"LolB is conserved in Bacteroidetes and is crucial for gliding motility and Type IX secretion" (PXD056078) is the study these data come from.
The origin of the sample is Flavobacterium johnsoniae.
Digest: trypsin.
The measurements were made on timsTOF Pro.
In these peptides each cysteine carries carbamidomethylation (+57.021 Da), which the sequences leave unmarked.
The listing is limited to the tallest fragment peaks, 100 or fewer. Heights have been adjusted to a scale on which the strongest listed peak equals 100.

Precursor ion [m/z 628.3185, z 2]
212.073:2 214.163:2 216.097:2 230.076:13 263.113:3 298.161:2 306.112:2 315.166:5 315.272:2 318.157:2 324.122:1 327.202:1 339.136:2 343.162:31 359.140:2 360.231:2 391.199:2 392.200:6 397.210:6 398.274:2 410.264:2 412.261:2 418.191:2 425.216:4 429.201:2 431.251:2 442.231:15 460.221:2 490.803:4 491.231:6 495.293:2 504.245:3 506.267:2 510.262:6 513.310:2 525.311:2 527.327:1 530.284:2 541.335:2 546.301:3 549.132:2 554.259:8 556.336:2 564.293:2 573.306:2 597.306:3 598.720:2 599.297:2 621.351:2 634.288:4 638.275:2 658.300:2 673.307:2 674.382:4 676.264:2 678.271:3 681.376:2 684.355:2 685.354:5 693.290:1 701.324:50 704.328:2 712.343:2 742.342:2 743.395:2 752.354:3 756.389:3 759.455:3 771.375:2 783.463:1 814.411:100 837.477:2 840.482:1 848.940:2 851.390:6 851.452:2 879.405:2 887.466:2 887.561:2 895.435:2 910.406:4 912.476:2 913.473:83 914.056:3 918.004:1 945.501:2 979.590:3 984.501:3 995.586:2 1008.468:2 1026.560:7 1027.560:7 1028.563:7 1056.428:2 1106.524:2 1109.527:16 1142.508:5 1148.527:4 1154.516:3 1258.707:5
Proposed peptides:
1) DNIVLFYTDR - 99%
Mods: none
Formula: C57H86N14O18
Theoretical neutral mass: 1254.6245 Da
Mass error: -1.6 ppm
Bond coverage: 6 of 9
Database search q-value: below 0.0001
Observed mass: 1254.622 Da
Peak labels: 814.411 y6; 913.473 y7; 701.324 y5; 343.162 b3; 442.231 b4; 230.076 b2; 554.259 y4; 1028.563 y8 13C2; 1027.560 y8 13C; 1026.560 y8; 315.166 a3; 685.354 b6-NH3; 360.231 int VLF; 391.199 y3; 327.202 int NIV